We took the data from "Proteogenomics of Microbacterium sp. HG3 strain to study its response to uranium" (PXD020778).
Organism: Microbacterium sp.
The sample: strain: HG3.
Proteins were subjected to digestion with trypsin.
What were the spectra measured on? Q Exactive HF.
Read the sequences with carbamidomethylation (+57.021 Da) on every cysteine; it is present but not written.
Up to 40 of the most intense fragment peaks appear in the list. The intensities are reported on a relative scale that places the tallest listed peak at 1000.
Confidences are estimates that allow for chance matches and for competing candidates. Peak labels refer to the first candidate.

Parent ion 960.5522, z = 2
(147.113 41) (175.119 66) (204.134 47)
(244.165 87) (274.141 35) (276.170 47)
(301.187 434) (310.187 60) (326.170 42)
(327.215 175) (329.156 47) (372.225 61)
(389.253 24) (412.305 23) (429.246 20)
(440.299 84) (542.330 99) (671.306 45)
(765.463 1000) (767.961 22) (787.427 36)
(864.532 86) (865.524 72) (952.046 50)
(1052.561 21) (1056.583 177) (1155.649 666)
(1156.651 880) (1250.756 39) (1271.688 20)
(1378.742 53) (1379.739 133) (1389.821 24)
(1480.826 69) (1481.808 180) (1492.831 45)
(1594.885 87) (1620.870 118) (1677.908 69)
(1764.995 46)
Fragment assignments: 175.119 is y1; 310.187 is b3-NH3; 326.170 is internal PID; 327.215 is b3; 329.156 is y3-NH3; 412.305 is a4; 440.299 is b4; 765.463 is b7; 864.532 is b8; 952.046 is prec-NH3^2; 1056.583 is y11; 1155.649 is y12; 1156.651 is y12 isotope; 1480.826 is y15
Sequences that fit:
1) IGRLPIDVPAGVTVSVNGR (prob. 90%)
Monoisotopic mass: 1919.0952 Da | Explained intensity: 64% | Stretches of unproven order: I1-R3, P5-D7, P9-G18
Likely also present: AAEDAGRPVAILVDLQGPK [z=2] - 147.113 is y1; 244.165 is y2; 301.187 is y3; 429.246 is y4; 542.330 is y5; 1378.742 is b14